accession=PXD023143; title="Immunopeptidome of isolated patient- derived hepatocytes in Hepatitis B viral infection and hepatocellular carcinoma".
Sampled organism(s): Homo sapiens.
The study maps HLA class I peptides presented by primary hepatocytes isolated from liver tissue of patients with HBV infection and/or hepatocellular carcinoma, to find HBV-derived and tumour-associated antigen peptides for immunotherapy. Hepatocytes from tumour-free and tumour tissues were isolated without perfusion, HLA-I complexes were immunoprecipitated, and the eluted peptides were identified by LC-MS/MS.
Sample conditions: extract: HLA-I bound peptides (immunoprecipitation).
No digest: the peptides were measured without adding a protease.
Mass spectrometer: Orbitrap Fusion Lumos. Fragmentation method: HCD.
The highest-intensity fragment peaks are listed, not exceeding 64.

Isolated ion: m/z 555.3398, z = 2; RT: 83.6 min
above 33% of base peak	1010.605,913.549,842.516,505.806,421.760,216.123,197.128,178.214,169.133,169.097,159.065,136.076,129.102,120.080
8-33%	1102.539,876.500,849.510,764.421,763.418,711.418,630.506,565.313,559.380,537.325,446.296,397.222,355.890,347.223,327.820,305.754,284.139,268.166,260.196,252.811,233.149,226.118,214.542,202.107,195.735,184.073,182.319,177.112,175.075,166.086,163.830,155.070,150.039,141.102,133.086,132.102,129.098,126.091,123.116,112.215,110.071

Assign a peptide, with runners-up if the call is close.
VPAPWLSVKL - firm, 99%

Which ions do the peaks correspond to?
132.102: y1 | 169.133: a2 | 197.128: b2 | 260.196: y2 | 268.166: b3 | 397.222: PWL internal | 421.760: y7^2 | 446.296: y4 | 505.806: y9^2 | 559.380: y5 | 565.313: PAPWL internal | 711.418: PWLSVK internal | 842.516: y7 | 913.549: y8 | 1010.605: y9

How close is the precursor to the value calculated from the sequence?
The expected m/z is 555.3395, making the error +0.5 ppm.

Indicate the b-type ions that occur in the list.
b2 and b3.

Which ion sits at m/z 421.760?
That peak, m/z 421.760, is y7^2: the last 7 residues (PWLSVKL), charge 2+.